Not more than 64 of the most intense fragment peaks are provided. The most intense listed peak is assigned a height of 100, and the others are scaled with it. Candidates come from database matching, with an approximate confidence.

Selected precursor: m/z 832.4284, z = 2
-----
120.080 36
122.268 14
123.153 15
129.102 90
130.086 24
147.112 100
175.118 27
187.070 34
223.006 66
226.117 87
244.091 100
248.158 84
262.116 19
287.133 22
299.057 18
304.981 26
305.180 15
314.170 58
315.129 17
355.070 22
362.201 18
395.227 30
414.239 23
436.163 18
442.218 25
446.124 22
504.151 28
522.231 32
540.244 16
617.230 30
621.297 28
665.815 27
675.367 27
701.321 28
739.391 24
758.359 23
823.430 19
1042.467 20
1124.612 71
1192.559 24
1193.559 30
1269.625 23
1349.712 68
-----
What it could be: {"ADGAPQPLRPEHFTK": "99%"}
Modifications: none
Molecular formula: C74H114N22O22
Calculated monoisotopic mass: 1662.8478 Da
Explained intensity: 59%
Backbone bonds with an ion: 7 of 14
Species: Mus musculus
Marked peaks:
y1: 147.112
y2: 248.158
y3: 395.227
y9: 1124.612
y11: 1349.712
y11++: 675.367
y13++: 739.391
b2: 187.070
b3: 244.091
b4: 315.129
b6: 540.244
b12: 1269.625
y1-H2O: 129.102
y1-NH3: 130.086
b6-H2O: 522.231
a4: 287.133
p-H2O++: 823.430
internal-PQ: 226.117
immonium F: 120.080

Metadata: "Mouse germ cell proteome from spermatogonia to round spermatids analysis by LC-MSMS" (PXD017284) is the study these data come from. The sample was sourced from Mus musculus. Experimental condition: material: male germ cells; fraction: fraction 2. Digested with trypsin. Fragmentation was carried out by HCD, with Q Exactive HF as the instrument.